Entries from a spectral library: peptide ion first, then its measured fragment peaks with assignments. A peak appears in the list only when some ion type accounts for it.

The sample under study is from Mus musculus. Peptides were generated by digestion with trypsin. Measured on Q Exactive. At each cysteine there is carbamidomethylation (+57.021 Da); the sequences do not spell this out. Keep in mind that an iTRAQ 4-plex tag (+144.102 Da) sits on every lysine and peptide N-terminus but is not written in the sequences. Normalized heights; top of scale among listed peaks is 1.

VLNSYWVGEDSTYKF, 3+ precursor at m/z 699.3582
102.0550 (0.06) = imm E; 120.0810 (0.24) = imm F; 136.0760 (0.42) = imm Y; 145.1090 (0.32) = whole tag; 157.0970 (0.05) = int(VG)
159.0760 (0.09) = int(GE-CO); 159.0920 (1.00) = imm W; 187.0710 (0.11) = int(GE); 216.1820 (0.05) = a1; 244.1770 (0.12) = b1
302.0980 (0.07) = int(GED); 357.2610 (0.11) = b2; 436.2680 (0.07) = int(YK); 438.2830 (0.48) = y2; 454.2790 (0.05) = b3-NH3
471.3050 (0.33) = b3; 540.3260 (0.42) = b4-H2O; 558.3370 (0.51) = b4; 601.3470 (0.38) = y3; 624.3480 (0.07) = int(STYK)
693.4050 (0.21) = a5; 702.3930 (0.17) = y4; 703.3900 (0.64) = b5-H2O; 721.4010 (0.52) = b5; 789.4270 (0.25) = y5
879.4900 (0.11) = a6; 904.4550 (0.19) = y6; 907.4860 (0.18) = b6; 1033.4940 (0.06) = y7; 1072.5110 (0.05) = y8-H2O
1090.5160 (0.26) = y8; 1189.5811 (0.05) = y9
How sure: confident, 99%